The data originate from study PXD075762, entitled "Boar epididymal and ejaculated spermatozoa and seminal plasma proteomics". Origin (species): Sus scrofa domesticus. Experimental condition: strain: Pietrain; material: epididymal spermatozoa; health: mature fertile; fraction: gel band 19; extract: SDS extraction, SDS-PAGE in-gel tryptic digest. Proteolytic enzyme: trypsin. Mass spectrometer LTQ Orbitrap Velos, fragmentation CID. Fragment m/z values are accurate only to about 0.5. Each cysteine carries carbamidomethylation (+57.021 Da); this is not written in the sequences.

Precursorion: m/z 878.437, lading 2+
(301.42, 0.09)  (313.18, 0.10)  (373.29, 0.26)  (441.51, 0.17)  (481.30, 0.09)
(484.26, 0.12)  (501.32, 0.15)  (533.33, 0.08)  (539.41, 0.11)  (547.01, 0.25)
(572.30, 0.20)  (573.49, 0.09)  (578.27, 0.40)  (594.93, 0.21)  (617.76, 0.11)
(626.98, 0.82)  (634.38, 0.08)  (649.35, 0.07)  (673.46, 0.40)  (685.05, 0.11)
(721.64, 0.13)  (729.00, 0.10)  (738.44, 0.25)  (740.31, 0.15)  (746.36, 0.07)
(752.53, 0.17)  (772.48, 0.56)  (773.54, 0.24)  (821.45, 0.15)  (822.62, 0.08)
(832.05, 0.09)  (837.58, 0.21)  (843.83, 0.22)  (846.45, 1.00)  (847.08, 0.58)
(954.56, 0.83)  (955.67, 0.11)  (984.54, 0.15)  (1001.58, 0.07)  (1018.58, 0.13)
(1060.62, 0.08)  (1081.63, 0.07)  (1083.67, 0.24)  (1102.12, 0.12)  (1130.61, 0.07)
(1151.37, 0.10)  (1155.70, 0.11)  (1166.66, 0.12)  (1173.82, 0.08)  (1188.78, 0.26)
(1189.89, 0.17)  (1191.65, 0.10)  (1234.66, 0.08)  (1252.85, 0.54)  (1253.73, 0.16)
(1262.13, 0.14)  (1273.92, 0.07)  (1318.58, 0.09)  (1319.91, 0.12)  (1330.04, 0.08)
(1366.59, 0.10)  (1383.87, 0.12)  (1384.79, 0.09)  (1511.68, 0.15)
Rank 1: SLSSEPHM[Oxidation]VVTAQPTR
ID confidence: near certain
Chemical formula: C73H122N22O26S
Share of listed intensity explained: 42%
Cleavages seen: 8 of 15
Source protein: Actin like 9 (ACTL9, A0A4X1VLN3)
Position in protein: 361-376
Protein's organism: Sus scrofa
Precursor neutral mass: 1754.859 Da
Residues the ladder does not order: S1-E5, M8-V9, P14-R16
Marked peaks: 626.98 is y11++, 772.48 is y7, 1252.85 is y11, 578.27 is y10++, 673.46 is y6, 373.29 is y3, 738.44 is b7, 1083.67 is b10, 773.54 is y7 isotope, 572.30 is y5, 1253.73 is y11 isotope, 501.32 is y4, 984.54 is b9, 1018.58 is y9, 1383.87 is b13, 1166.66 is b11-H2O, 1155.70 is y10, 573.49 is y5 isotope, 1384.79 is b13 isotope, 1234.66 is y11-H2O, 1001.58 is y9-NH3